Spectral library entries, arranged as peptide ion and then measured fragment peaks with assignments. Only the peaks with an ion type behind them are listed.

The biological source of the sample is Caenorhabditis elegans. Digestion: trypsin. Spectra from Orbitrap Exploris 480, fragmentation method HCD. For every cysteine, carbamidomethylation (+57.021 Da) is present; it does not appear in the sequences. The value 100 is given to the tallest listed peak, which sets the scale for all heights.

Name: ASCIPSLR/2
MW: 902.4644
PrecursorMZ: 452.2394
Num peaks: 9
131.081 12 a2
133.042 34 immonium C(cam)
159.076 9 b2
175.118 17 y1
301.096 24 b3-H2O
319.106 10 b3
472.285 100 y4
585.367 20 y5
745.399 19 y6
Confidence: 0.95

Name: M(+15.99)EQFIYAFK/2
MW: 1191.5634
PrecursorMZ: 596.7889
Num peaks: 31
120.080 49 immonium F
129.102 42 y1-H2O
130.085 27 y1-NH3
136.075 30 immonium Y
147.112 74 y1
213.086 9 b2-CH4SO
233.163 7 FI-CO internal
248.139 6 QF-CO internal
249.089 51 a2
259.073 21 b2-H2O
261.158 8 FI internal
276.134 10 QF internal
276.170 7 y2-H2O
277.084 37 b2
294.180 65 y2
341.144 16 b3-CH4SO
365.216 52 y3
405.139 34 b3
424.222 7 FIY internal
495.258 11 FIYA internal
528.276 100 y4
564.787 41 prec-CH4SO++
601.293 9 b5-CH4SO
641.363 37 y5
665.288 6 b5
788.429 68 y6
899.464 32 y7-NH3
916.488 51 y7
1027.526 8 y8-H2O
1028.506 6 y8-NH3
1045.534 18 y8
Confidence: 0.99

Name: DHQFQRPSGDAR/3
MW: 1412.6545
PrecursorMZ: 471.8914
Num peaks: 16
120.080 78 immonium F
175.119 38 y1
181.097 16 y3++
225.098 24 a2
246.155 100 y2
253.091 73 b2
381.148 18 b3
406.701 15 b6++
433.546 18 y11+++
466.217 24 prec-NH3+++
517.264 19 y9++
581.286 60 y10++
584.759 19 b10++
585.260 21 y6-NH3
602.284 36 y6
641.305 14 y11-NH3++
Confidence: 0.99

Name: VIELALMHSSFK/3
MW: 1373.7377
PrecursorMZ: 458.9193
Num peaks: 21
120.080 27 immonium F
129.102 34 y1-H2O
130.086 28 y1-NH3
147.112 39 y1
157.134 12 LA-CO internal
185.128 15 LA internal
185.164 100 a2
213.159 28 b2
215.139 66 IE-CO internal
243.132 38 IE internal
314.169 13 ELA internal
425.220 15 y7++
460.734 17 y8++
468.244 24 y4
572.793 18 y10-H2O++
605.306 29 y5
614.817 23 b11++
736.349 40 y6
849.422 29 y7
920.463 46 y8
1033.544 13 y9
Confidence: 0.99

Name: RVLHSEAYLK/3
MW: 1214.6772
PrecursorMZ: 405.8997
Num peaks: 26
120.080 32 b2-NH3++
129.102 63 y1-H2O
130.086 53 y1-NH3
136.075 69 immonium Y
147.112 60 y1
253.662 31 b4++
260.195 12 y2
288.117 10 SEA internal
288.174 8 b5-H2O++
297.179 9 b5++
341.266 10 a3
352.693 12 b6-H2O++
361.699 34 b6++
369.258 37 b3
388.211 23 b7-H2O++
397.217 100 b7++
399.894 27 prec-H2O+++
469.747 6 b8-H2O++
478.751 14 b8++
494.298 9 y4
506.317 17 b4
526.286 13 b9-H2O++
623.342 6 y5
710.365 18 y6
793.432 15 b7
956.484 17 b8
Confidence: 0.99